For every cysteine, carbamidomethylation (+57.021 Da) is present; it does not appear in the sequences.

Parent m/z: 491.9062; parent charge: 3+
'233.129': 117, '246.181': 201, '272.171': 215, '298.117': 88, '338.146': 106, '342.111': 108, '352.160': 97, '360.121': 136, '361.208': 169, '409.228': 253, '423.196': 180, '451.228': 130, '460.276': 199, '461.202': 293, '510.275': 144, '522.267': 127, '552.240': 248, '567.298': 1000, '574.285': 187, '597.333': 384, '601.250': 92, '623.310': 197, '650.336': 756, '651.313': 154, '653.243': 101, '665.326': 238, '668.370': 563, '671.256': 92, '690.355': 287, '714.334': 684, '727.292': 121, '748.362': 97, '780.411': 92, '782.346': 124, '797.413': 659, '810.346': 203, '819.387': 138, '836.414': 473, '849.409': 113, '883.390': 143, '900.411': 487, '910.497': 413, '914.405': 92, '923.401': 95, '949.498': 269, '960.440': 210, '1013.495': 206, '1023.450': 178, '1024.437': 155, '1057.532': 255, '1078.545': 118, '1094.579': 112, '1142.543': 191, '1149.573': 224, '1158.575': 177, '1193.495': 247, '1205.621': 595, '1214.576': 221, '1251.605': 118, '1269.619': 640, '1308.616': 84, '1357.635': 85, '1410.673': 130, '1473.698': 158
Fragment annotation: {"233.129": "a2+", "272.171": "y2+", "409.228": "y3+", "461.202": "b4+", "510.275": "y4+", "567.298": "y5+", "574.285": "b5+", "650.336": "y6-CH4SO+", "714.334": "y6+", "836.414": "y7-CH4SO+", "883.390": "y7-NH3+", "900.411": "y7+", "949.498": "y8-CH4SO+", "1013.495": "y8+", "1078.545": "y9-CH4SO+", "1142.543": "y9+", "1149.573": "y10-CH4SO+", "1473.698": "precursor+"}
Proposed sequence: PYAELWM(ox)GTHPR
Conf.: 90%
Modified residues: oxidation on M7; Formula: C67H96N18O18S; Calculated mass: 1472.6871 Da; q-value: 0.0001; Source protein: Mannose-6-phosphate isomerase (Mpi, Q924M7); Protein positions: 45-56; Species: Mus musculus; Measured neutral mass: 1472.697 Da

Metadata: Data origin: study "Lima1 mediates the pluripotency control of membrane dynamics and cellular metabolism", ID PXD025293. Organism of origin: Mus musculus. The sample: treatment: proximity-dependent biotinylation of Lima1 interactors; extract: anti-biotin antibody enrichment of biotinylated peptides. Digested with trypsin. Recorded on timsTOF Pro. Fragments with a clear isotope pattern were recalculated as singly charged ions.